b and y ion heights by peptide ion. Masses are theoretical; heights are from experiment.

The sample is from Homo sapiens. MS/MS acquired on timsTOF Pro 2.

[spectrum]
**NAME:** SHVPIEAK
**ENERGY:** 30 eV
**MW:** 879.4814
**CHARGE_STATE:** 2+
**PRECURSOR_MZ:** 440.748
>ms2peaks
225.10 = 500 [b2]; 324.17 = 147 [b3]
347.19 = 573 [y3]; 460.28 = 147 [y4]
534.30 = 176 [b5]; 557.33 = 999 [y5]
656.40 = 676 [y6]

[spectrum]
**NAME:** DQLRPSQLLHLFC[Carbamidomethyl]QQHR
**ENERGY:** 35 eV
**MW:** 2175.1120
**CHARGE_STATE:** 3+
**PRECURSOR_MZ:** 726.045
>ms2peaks
244.09 = 132 [b2]; 312.18 = 284 [y2]
364.67 = 370 [y5^2+]; 438.20 = 324 [y6^2+]
469.76 = 708 [b8^2+]; 513.28 = 146 [b4]
526.30 = 344 [b9^2+]; 563.27 = 734 [y8^2+]
568.30 = 232 [y4]; 594.83 = 437 [b10^2+]
619.81 = 443 [y9^2+]; 651.37 = 437 [b11^2+]
697.36 = 179 [b6]; 724.90 = 165 [b12^2+]
728.33 = 450 [y5]; 825.42 = 318 [b7]
875.39 = 66 [y6]; 910.48 = 536 [y14^2+]
932.98 = 159 [b15^2+]; 938.51 = 265 [b8]
988.48 = 410 [y7]; 1051.59 = 999 [b9]
1125.54 = 106 [y8]; 1188.65 = 159 [b10]
1351.71 = 258 [y10]

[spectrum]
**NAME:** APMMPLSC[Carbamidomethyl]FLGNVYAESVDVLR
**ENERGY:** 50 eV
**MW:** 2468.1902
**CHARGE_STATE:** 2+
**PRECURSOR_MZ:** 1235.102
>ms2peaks
300.14 = 99 [b3]; 387.27 = 999 [y3]
431.18 = 653 [b4]; 502.30 = 99 [y4]
601.37 = 267 [y5]; 641.31 = 99 [b6]
688.40 = 218 [y6]; 817.44 = 247 [y7]
888.38 = 99 [b8]; 888.48 = 722 [y8]
1035.45 = 109 [b9]; 1051.54 = 702 [y9]
1148.53 = 109 [b10]; 1205.55 = 218 [b11]
1264.65 = 218 [y11]; 1321.67 = 396 [y12]
1418.66 = 594 [b13]

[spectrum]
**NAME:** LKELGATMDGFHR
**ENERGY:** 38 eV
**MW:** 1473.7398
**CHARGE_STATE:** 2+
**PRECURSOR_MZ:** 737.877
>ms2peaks
242.19 = 470 [b2]; 371.23 = 999 [b3]
459.25 = 382 [y3]; 484.31 = 279 [b4]
516.27 = 455 [y4]; 541.33 = 73 [b5]
612.37 = 595 [b6]; 631.29 = 154 [y5]
713.42 = 367 [b7]; 762.34 = 294 [y6]
863.38 = 492 [y7]; 934.42 = 316 [y8]
959.49 = 375 [b9]; 991.44 = 720 [y9]
1104.53 = 478 [y10]; 1233.57 = 169 [y11]
1300.64 = 147 [b12]; 1361.66 = 595 [y12]

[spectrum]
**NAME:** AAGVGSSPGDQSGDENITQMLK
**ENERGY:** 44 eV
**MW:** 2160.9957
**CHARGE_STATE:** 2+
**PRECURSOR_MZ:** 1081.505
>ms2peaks
260.20 = 609 [y2]; 356.19 = 695 [b5]
391.24 = 146 [y3]; 443.22 = 695 [b6]
519.30 = 524 [y4]; 530.26 = 682 [b7]
620.34 = 256 [y5]; 847.47 = 317 [y7]
927.42 = 999 [b11]; 1091.54 = 244 [y9]
1186.50 = 256 [b14]; 1632.75 = 329 [y15]

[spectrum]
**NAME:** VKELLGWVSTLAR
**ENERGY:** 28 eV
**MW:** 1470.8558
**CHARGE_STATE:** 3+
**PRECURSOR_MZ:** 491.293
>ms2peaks
228.17 = 768 [b2]; 246.16 = 333 [y2]
359.24 = 602 [y3]; 460.29 = 666 [y4]
470.30 = 435 [b4]; 547.32 = 999 [y5]
583.38 = 295 [b5]; 640.40 = 551 [b6]
646.39 = 320 [y6]; 826.48 = 128 [b7]
1002.57 = 692 [y9]

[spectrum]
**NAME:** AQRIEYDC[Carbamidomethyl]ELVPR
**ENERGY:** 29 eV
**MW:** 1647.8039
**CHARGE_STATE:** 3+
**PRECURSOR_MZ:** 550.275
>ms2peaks
356.20 = 827 [b3]; 484.32 = 344 [y4]
613.37 = 723 [y5]; 773.40 = 999 [y6]
876.42 = 861 [b7]

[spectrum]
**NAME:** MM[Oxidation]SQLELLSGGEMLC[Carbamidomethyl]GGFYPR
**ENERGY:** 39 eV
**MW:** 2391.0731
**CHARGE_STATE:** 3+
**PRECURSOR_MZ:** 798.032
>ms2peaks
272.17 = 624 [y2]; 279.08 = 364 [b2]
366.12 = 406 [b3]; 428.69 = 999 [y7^2+]
435.24 = 375 [y3]; 485.23 = 416 [y8^2+]
494.17 = 385 [b4]; 582.30 = 416 [y4]
607.26 = 895 [b5]; 639.32 = 707 [y5]
672.30 = 281 [y12^2+]; 696.35 = 707 [y6]
715.81 = 250 [y13^2+]; 736.30 = 291 [b6]
849.38 = 936 [b7]; 856.38 = 520 [y7]
962.47 = 125 [b8]; 969.46 = 489 [y8]
1100.50 = 281 [y9]; 1106.52 = 125 [b10]
1163.54 = 395 [b11]; 1229.54 = 239 [y10]
1286.57 = 395 [y11]; 1343.59 = 406 [y12]
1430.62 = 489 [y13]

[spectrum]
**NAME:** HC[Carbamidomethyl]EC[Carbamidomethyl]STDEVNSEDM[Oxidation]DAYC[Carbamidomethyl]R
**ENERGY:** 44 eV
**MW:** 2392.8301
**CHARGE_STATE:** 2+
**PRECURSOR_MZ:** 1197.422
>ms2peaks
427.14 = 207 [b3]; 569.25 = 547 [y4]
587.17 = 999 [b4]; 775.25 = 659 [b6]
831.31 = 792 [y6]; 946.34 = 622 [y7]
1019.32 = 452 [b8]; 1118.39 = 189 [b9]
1162.41 = 245 [y9]; 1319.46 = 622 [b11]
1504.57 = 207 [y12]

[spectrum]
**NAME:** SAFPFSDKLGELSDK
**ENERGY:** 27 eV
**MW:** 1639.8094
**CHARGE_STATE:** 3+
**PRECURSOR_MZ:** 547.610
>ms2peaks
546.28 = 280 [y10^2+]; 591.30 = 137 [y5]
619.82 = 194 [y11^2+]; 648.32 = 360 [y6]
668.34 = 999 [y12^2+]; 741.88 = 211 [y13^2+]
761.40 = 131 [y7]; 777.40 = 148 [y14^2+]
889.50 = 148 [y8]; 1091.56 = 114 [y10]
1238.63 = 211 [y11]; 1335.68 = 126 [y12]

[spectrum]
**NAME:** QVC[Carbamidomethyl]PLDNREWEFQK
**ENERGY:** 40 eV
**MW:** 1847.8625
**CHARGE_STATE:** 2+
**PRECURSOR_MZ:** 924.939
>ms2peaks
388.16 = 400 [b3]; 422.24 = 433 [y3]
713.33 = 350 [b6]; 737.36 = 366 [y5]
866.40 = 999 [y6]; 1112.52 = 350 [b9]
1251.58 = 416 [y9]; 1298.59 = 166 [b10]
1461.71 = 166 [y11]; 1621.74 = 166 [y12]

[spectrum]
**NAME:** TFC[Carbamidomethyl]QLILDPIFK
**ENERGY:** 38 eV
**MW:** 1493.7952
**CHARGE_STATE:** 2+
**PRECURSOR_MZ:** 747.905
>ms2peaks
249.12 = 56 [b2]; 294.18 = 200 [y2]
407.27 = 14 [y3]; 409.15 = 113 [b3]
504.32 = 999 [y4]; 537.21 = 111 [b4]
619.34 = 350 [y5]; 650.30 = 211 [b5]
732.43 = 248 [y6]; 763.38 = 46 [b6]
845.51 = 396 [y7]; 876.46 = 75 [b7]
958.60 = 271 [y8]; 991.49 = 7 [b8]
1086.66 = 122 [y9]; 1088.54 = 16 [b9]
1246.69 = 148 [y10]